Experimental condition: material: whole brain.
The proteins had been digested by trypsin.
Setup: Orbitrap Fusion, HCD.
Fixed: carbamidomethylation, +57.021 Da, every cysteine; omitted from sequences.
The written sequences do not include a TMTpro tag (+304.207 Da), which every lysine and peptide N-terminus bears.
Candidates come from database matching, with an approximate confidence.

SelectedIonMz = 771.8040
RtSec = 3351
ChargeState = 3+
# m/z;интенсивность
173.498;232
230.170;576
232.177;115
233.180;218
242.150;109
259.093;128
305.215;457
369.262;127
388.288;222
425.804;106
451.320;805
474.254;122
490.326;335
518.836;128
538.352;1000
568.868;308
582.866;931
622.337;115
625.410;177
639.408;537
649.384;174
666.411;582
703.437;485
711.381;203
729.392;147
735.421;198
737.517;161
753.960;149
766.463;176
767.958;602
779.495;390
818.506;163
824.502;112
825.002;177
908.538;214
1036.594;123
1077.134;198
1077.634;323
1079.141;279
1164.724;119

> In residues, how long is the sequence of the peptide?
It contains 12 residues.

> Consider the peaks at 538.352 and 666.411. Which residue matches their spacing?
Between the peaks lies a gap of 128.059, matching glutamine (Q), for which the residue mass is 128.059.

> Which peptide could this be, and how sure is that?
KLEGQLQELQSK
Posterior probability: 99%

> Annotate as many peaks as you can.
242.150 [int QL] | 305.215 [cleaved tag] | 369.262 [b1²⁺] | 425.804 [b2²⁺] | 451.320 [y1] | 490.326 [b3²⁺] | 518.836 [b4²⁺] | 538.352 [y2] | 582.866 [b5²⁺] | 639.408 [b6²⁺] | 649.384 [y3-NH3] | 666.411 [y3] | 703.437 [b7²⁺] | 737.517 [b1] | 767.958 [b8²⁺] | 779.495 [y4] | 824.502 [b9²⁺] | 825.002 [b9²⁺ isotope] | 908.538 [y5] | 1036.594 [y6] | 1164.724 [b5]

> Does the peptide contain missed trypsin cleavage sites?
1 left uncut: after K1.

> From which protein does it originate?
Myosin heavy chain 11 (Myh11, A0A8I5ZNN9), residues 1263 to 1274.